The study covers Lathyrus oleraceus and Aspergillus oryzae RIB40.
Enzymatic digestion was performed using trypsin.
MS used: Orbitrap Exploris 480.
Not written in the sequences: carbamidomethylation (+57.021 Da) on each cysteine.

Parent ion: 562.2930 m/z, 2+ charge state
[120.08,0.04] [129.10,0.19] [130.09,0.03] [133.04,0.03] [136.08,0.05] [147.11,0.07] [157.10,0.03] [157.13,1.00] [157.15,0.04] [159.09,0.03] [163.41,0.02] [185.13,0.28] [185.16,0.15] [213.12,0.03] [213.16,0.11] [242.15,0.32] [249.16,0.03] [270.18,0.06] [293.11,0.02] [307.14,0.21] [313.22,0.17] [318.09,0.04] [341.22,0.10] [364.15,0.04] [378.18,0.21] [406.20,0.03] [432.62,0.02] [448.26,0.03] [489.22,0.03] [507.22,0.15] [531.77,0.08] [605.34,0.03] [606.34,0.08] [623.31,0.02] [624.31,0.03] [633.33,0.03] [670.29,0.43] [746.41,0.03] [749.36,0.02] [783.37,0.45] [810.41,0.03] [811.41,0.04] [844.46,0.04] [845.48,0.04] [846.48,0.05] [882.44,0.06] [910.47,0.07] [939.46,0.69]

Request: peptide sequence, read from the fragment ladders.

A precursor at m/z 562.2930 with charge 2+ means a neutral mass of 1122.571 Da.

Here is the y series, read from the C-terminus and starting from water plus a proton (19.018):
y1 147.11: +128.09 = K
y2 307.14: +160.03 = C(+57.02)
y3 378.18: +71.04 = A
y4 507.22: +129.04 = E
y5 670.29: +163.07 = Y
y6 783.37: +113.08 = L/I
y7 882.44: +99.07 = V
y8 939.46: +57.02 = G
MH+ exceeds the last y ion by 184.12, corresponding to a gap (could be A + L/I, in either order)

b series, read from the N-terminus, starting from a proton (1.007):
b2 185.13: +184.12 = a gap (could be A + L/I, in either order)
b3 242.15: +57.02 = G
b4 341.22: +99.07 = V
b? 746.41: +405.19 = a gap (residues unknown)
From the last b ion to the whole peptide (MH+ - H2O): 359.16 = a gap (residues unknown)

That gives <184.12>GVLYEACK; these steps do not settle the rest. L stands for leucine or isoleucine, which have the same mass.

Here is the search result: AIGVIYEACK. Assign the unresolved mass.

184.12: AI, 184.121 by calculation
Whole peptide: calculated 1122.574 Da, measured 1122.571.

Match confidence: 0.99
Peak labels:
129.10 y1-H2O
130.09 y1-NH3
133.04 imm C(cam)
136.08 imm Y
147.11 y1
157.10 internal GV
157.13 a2
185.13 b2
185.16 internal VI-CO
213.16 internal VI
242.15 b3
270.18 internal IGV
293.11 internal YE
307.14 y2
313.22 a4
341.22 b4
364.15 internal YEA
378.18 y3
507.22 y4
670.29 y5
746.41 b7
783.37 y6
882.44 y7
939.46 y8